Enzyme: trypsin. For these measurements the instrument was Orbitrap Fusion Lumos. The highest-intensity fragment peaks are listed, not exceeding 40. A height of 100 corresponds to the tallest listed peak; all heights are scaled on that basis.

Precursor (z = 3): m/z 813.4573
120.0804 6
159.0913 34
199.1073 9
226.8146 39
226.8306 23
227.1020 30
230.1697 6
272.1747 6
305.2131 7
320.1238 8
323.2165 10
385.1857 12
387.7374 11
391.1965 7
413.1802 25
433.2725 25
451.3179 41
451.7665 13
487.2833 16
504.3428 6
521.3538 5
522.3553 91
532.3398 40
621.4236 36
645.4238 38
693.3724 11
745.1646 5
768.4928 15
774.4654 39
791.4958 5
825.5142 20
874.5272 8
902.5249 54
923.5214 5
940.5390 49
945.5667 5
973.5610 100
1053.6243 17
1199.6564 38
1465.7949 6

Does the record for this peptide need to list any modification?
Yes, the peptide is modified: a TMTpro tag on the N-terminus, deamidation on N11 and a TMTpro tag on K16.

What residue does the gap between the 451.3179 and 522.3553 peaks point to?
Taking the difference yields 71.0374, in agreement with alanine (A), residue mass 71.0371.

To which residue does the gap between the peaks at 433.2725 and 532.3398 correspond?
The match is valine (V): gap 99.0673, residue mass 99.0684.

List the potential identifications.
[+304.2071]-QVLEQAPEWLN[+0.9840]GFVAK[+304.2071] (99%)

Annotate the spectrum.
120.0804: F immonium; 159.0913: W immonium; 199.1073: internal-PE-CO; 227.1020: internal-PE; 305.2131: tag ion; 320.1238: internal-N[+0.9840]GF; 413.1802: internal-PEW; 433.2725: b(1); 451.3179: y(1); 504.3428: a(2); 522.3553: y(2); 532.3398: b(2); 621.4236: y(3); 645.4238: b(3); 768.4928: y(4); 774.4654: b(4); 825.5142: y(5); 874.5272: a(5); 902.5249: b(5); 923.5214: y(6)-NH3; 940.5390: y(6); 945.5667: a(6); 973.5610: b(6); 1053.6243: y(7); 1199.6564: b(8); 1465.7949: y(10)

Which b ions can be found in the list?
b1, b2, b3, b4, b5, b6 and b8.